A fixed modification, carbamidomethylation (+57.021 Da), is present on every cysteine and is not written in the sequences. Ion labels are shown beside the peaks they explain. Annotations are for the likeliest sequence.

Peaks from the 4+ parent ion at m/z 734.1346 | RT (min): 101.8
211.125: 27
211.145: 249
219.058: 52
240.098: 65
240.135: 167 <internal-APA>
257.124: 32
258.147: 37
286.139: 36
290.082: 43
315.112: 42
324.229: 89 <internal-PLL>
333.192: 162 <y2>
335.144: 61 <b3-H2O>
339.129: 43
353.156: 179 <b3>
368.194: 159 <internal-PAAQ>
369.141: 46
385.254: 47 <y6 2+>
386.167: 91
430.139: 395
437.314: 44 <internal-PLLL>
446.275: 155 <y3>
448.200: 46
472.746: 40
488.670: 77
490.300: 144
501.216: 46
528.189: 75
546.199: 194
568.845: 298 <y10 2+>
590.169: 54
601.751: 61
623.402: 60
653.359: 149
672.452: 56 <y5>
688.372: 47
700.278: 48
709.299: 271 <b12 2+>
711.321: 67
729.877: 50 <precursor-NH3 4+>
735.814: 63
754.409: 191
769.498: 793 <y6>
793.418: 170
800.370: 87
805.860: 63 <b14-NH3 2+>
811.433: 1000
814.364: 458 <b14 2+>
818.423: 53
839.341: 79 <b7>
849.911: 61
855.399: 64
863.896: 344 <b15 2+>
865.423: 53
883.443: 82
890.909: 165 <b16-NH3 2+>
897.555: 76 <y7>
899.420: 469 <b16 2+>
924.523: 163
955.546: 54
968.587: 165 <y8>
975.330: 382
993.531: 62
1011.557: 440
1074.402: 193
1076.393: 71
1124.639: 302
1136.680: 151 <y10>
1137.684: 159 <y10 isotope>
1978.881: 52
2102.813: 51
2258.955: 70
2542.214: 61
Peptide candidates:
#1 SQHWGNEPNEHTPLVAPAAQPLLLWK [strong]
Molecular formula: C135H201N37O37 | Error: +3.7 ppm | Explained intensity: 44% | Backbone bonds with an ion: 12 of 25 | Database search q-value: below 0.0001 | Protein: Major facilitator superfamily domain-containing protein 12 (Mfsd12, Q3U481) | Position in protein: 240-265 | Organism: Mus musculus

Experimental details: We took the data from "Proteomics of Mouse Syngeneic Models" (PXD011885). Sample species: Mus musculus. Recorded for this sample: strain: RENCA; tumor type: renal cancer; extract: membrane-enriched fraction. The peptides come from proteins digested with trypsin. Acquisition details: instrument Q Exactive, fragmentation HCD.